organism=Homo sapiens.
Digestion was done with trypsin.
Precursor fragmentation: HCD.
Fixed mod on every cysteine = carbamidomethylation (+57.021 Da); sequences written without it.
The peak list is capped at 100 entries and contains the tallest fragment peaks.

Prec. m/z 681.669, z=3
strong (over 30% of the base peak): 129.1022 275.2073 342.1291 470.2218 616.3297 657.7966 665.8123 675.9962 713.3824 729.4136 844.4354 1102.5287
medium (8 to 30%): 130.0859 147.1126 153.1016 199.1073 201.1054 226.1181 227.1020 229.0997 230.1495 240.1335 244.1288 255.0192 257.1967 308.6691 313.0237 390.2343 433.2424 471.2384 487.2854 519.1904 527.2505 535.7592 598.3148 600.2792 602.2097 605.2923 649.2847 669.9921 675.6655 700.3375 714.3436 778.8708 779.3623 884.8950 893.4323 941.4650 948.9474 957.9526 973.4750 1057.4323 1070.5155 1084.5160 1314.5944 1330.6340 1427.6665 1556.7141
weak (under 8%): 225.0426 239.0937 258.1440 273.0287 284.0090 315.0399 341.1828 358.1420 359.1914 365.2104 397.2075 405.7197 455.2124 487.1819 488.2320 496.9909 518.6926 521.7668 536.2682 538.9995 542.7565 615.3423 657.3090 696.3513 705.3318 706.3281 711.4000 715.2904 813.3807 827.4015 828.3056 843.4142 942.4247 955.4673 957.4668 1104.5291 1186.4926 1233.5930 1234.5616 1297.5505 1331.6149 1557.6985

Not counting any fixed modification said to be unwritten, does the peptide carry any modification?
The answer is yes: deamidation on N15.

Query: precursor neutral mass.
Computed: 2041.985 Da. Method: (m/z − 1.00728) × 3.

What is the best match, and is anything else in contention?
KETKPEPMEEDLPEN(+0.98)KK
P(correct): 99%

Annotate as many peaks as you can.
129.1022 is y1-H2O; 130.0859 is y1-NH3; 147.1126 is y1; 199.1073 is int PE-CO; 201.1054 is int PM-CO; 227.1020 is int PE; 229.0997 is int PM; 230.1495 is a2; 240.1335 is b2-H2O; 244.1288 is int N(+0.98)K; 257.1967 is y2-H2O; 258.1440 is b2; 275.2073 is y2; 308.6691 is y5²⁺; 341.1828 is b3-H2O; 342.1291 is int PEN(+0.98); 358.1420 is int EPM; 359.1914 is b3; 365.2104 is y6²⁺; 390.2343 is y3; 397.2075 is b7-NH3²⁺; 405.7197 is b7²⁺; 455.2124 is int EDLP; 470.2218 is int PEN(+0.98)K; 471.2384 is b8²⁺; 487.1819 is int EPME; 487.2854 is b4; 527.2505 is b9-NH3²⁺; 535.7592 is b9²⁺; 542.7565 is y9-H2O²⁺; 598.3148 is y5-H2O; 600.2792 is b10²⁺; 602.2097 is int PMEED; 616.3297 is y5; 649.2847 is b11-NH3²⁺; 657.3090 is y11-NH3²⁺; 657.7966 is b11²⁺; 665.8123 is y11²⁺; 675.6655 is precursor-H2O³⁺; 675.9962 is precursor-NH3³⁺; 696.3513 is b6-NH3; 705.3318 is b12-H2O²⁺; 711.4000 is y6-H2O; 713.3824 is b6; 714.3436 is b12²⁺; 729.4136 is y6; 778.8708 is y13²⁺; 844.4354 is y7; 884.8950 is b15²⁺; 893.4323 is y15²⁺; 941.4650 is b8; 948.9474 is b16²⁺; 955.4673 is y8-H2O; 957.9526 is y16²⁺; 973.4750 is y8; 1070.5155 is b9; 1084.5160 is y9-H2O; 1102.5287 is y9; 1297.5505 is b11-NH3; 1314.5944 is b11; 1330.6340 is y11; 1427.6665 is b12; 1556.7141 is y13

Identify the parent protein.
Stress-induced-phosphoprotein 1 (STIP1, P31948), residues 207 to 223.

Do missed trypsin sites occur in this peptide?
Cleavage was missed after K1 and K16, for a total of 2.

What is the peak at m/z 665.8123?
The m/z 665.8123 peak is y11²⁺, meaning the last 11 residues (PMEEDLPENKK), charge 2+.